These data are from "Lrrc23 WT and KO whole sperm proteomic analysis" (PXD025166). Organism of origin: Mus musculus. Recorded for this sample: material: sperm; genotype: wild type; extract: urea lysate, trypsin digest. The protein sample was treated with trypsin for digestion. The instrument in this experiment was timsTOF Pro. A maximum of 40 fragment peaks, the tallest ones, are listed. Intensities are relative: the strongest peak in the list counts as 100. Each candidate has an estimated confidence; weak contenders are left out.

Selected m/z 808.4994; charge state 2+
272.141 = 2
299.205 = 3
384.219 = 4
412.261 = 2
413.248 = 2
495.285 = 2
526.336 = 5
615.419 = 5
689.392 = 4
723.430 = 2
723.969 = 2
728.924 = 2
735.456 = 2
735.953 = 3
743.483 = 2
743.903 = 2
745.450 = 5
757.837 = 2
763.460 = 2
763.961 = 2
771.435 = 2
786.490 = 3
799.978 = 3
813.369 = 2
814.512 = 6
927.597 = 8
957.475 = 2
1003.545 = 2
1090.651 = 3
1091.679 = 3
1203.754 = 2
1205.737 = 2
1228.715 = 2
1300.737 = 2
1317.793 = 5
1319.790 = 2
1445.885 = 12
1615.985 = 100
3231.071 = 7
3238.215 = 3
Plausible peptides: {"(cam)-LKNLYLAQNLLKK": 0.85}
Modified residues: carbamidomethylation on the N-terminus; Calculated monoisotopic mass: 1614.9821 Da; Precursor mass error: +1.3 ppm; Intensity explained: 75%; Bond coverage: 10 of 12; Protein: Leucine-rich repeat-containing protein 23 (Lrrc23, O35125); Protein positions: 199-211; Protein's organism: Mus musculus
Identified fragments:
615.419,y5+
743.483,y6+
814.512,y7+
927.597,y8+
1090.651,y9+
1203.754,y10+
1317.793,y11+
1445.885,y12+
299.205,b2+
413.248,b3+
526.336,b4+
689.392,b5+
1228.715,b10+
735.456,b12++
1300.737,y11-NH3+
799.978,prec-NH3++
1615.985,prec+
735.953,b12++ M+1